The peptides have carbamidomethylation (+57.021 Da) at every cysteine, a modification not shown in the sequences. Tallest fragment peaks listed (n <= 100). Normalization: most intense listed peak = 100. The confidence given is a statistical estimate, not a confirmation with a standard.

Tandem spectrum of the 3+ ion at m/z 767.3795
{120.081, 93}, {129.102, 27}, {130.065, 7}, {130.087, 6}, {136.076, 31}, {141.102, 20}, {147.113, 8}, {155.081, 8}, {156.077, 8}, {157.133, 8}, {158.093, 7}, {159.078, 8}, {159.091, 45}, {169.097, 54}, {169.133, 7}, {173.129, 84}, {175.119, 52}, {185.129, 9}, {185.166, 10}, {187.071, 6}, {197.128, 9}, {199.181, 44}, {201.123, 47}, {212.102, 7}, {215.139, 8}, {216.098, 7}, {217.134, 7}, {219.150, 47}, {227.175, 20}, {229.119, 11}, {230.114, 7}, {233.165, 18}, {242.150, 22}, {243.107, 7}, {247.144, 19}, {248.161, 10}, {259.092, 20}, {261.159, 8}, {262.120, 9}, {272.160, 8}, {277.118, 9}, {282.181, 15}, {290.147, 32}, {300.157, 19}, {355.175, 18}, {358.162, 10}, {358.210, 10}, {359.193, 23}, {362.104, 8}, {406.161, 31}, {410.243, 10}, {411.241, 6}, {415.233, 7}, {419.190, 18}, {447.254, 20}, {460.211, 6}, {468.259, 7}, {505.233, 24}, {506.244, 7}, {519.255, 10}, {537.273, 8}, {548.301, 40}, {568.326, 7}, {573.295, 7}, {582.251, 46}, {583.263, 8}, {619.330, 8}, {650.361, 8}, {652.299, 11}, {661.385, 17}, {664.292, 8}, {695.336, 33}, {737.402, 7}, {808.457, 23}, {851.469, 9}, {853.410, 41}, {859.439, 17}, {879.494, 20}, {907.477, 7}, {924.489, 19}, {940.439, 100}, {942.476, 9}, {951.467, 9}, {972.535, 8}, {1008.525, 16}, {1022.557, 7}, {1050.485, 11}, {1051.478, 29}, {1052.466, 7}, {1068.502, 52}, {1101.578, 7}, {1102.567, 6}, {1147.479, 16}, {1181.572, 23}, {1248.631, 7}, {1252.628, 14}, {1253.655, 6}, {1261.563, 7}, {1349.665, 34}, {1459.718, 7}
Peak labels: 175.119 = y1 | 290.147 = y2 | 419.190 = y3 | 582.251 = y4 | 695.336 = y5 | 853.410 = y7 | 940.439 = y8 | 1068.502 = y9 | 1181.572 = y10 | 1252.628 = y11 | 1349.665 = y12 | 247.144 = b2 | 505.233 = b4 | 652.299 = b5 | 951.467 = b7 | 158.093 = y1-NH3 | 1050.485 = y9-H2O | 1051.478 = y9-NH3 | 219.150 = a2 | 141.102 = int(PA-CO) | 157.133 = int(AI-CO) | 159.078 = int(SA) | 169.097 = int(PA) | 185.129 = int(AI) | 201.123 = int(VE-CO) | 216.098 = int(QS) | 229.119 = int(VE) | 233.165 = int(FI-CO) | 242.150 = int(IQ) | 259.092 = int(EE) | 261.159 = int(FI) | 272.160 = int(SAL) | 277.118 = int(EF) | 282.181 = int(PAI) | 355.175 = int(WPA) | 358.162 = int(VEE) | 359.193 = int(SSAL) | 406.161 = int(EEF) | 410.243 = int(PAIQ) | 468.259 = int(IWPA) | 120.081 = imm. F | 136.076 = imm. Y | 159.091 = imm. W
Likeliest peptide: FVEEFIWPAIQSSALYEDR 99%
Molecular formula: C108H154N24O32; Share of listed intensity explained: 61%; Bonds covered: 14 of 18; Source protein: Argininosuccinate synthase (ASS1, P00966); Location: 68-86; Organism: Homo sapiens; Measured neutral mass: 2299.117 Da; Residues the ladder does not order: F1-V2, I6-W7, S13-A14

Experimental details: Biological source: Homo sapiens. Recorded for this sample: strain: HCA2-hTert; material: primary fibroblasts; genotype: ATG5 knockout; treatment: heavy SILAC labeling (13C6 Arg, 13C6 Lys); time: 0 days of labeling; medium: SILAC MEM with 15% dialyzed FBS; setting: confluent quiescent culture. Which fragmentation method? HCD.